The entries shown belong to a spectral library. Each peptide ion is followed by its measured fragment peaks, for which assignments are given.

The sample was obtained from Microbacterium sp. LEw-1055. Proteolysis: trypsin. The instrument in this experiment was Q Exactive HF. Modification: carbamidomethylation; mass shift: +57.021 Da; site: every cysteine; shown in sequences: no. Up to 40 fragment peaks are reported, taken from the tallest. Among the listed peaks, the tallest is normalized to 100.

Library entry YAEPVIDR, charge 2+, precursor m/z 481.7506
70.066; 18.4 imm P / 72.081; 11.0 imm V / 84.045; 5.6 imm E-H2O / 86.097; 12.7 imm L/I / 91.055; 2.7 / 102.055; 9.5 imm E / 119.049; 2.7 / 136.076; 100.0 imm Y /
158.092; 1.8 y1-NH3 / 169.133; 9.9 int. PV-CO / 175.119; 38.6 y1 / 181.096; 2.4 / 197.129; 10.8 int. PV / 201.087; 2.3 int. AE / 207.113; 66.0 a2 / 207.135; 2.2 /
209.092; 4.8 / 235.107; 37.1 b2 / 273.118; 1.7 y2-NH3 / 290.146; 8.5 y2 / 386.202; 1.6 y3-NH3 / 393.248; 2.0 / 403.229; 11.2 y3 / 502.299; 9.0 y4 /
539.320; 1.6 / 582.326; 1.5 y5-NH3 / 599.352; 36.5 y5 / 710.379; 1.9 y6-H2O / 728.390; 6.8 y6 / 799.431; 5.6 y7
Match probability: 99%

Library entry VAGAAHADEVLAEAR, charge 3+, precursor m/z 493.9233
110.072; 100.0 imm H / 110.079; 5.0 / 129.067; 7.6 int. AG / 136.076; 9.1 / 136.087; 6.1 / 143.118; 55.1 a2 / 150.067; 6.1 / 155.082; 5.9 /
157.134; 4.6 int. LA-CO / 158.093; 5.4 y1-NH3 / 171.114; 24.3 b2 / 175.119; 38.4 y1 / 181.109; 18.9 int. AH-CO / 185.129; 5.2 int. LA / 192.078; 5.0 / 200.103; 8.9 int. AGA /
209.104; 31.6 int. AH / 229.130; 4.8 y2-NH3 / 246.156; 60.5 y2 / 309.169; 9.6 / 337.162; 5.7 int. GAAH / 380.205; 15.5 / 408.200; 15.5 / 446.238; 18.6 y4 /
559.322; 24.2 y5 / 787.431; 5.9 y7 / 822.373; 6.2 b9 / 902.459; 26.0 y8 / 973.498; 40.1 y9
Match probability: 99%

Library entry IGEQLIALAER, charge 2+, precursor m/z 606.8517
84.045; 5.9 imm E-H2O / 86.097; 100.0 imm L/I / 101.071; 18.6 imm Q / 102.055; 15.9 imm E / 120.081; 27.0 / 133.827; 4.8 / 140.163; 4.7 / 143.118; 6.1 a2 /
171.113; 28.9 b2 / 175.119; 28.7 y1 / 187.070; 19.9 int. GE / 213.158; 5.0 / 240.098; 6.0 int. EQ-H2O / 242.150; 5.1 int. QL / 258.110; 5.2 int. EQ / 300.154; 6.0 b3 /
307.310; 5.0 / 315.130; 20.7 int. GEQ / 375.193; 5.4 y3 / 428.213; 9.8 b4 / 488.281; 15.8 y4 / 559.321; 46.0 y5 / 672.405; 44.4 y6 / 785.486; 30.0 y7 /
1099.608; 20.5 y10
Match probability: 99%

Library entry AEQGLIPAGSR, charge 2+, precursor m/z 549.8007
84.045; 26.7 imm E-H2O / 84.081; 5.5 / 86.097; 54.9 imm L/I / 101.071; 44.3 imm Q / 102.055; 20.7 imm E / 112.087; 9.2 imm R-NH3 / 115.087; 10.4 / 129.103; 15.6 /
155.082; 14.2 / 158.093; 3.2 y1-NH3 / 159.113; 16.5 / 168.077; 9.1 / 173.093; 35.6 a2 / 175.119; 21.1 y1 / 186.088; 13.0 int. QG / 201.087; 26.0 b2 /
226.119; 4.4 int. PAG / 239.093; 4.2 / 240.098; 4.7 / 282.146; 3.1 / 297.121; 4.7 / 299.172; 17.1 int. QGL / 315.167; 12.1 / 343.127; 3.9 /
382.210; 3.2 / 386.167; 3.8 b4 / 454.229; 3.4 / 469.255; 3.9 y5-H2O / 470.233; 8.8 y5-NH3 / 471.245; 3.6 / 481.242; 3.7 b5-H2O / 487.263; 100.0 y5 /
499.251; 3.9 b5 / 600.346; 25.2 y6 / 713.428; 10.9 y7 / 731.333; 3.1 / 770.449; 30.7 y8 / 898.503; 4.8 y9
Match probability: 99%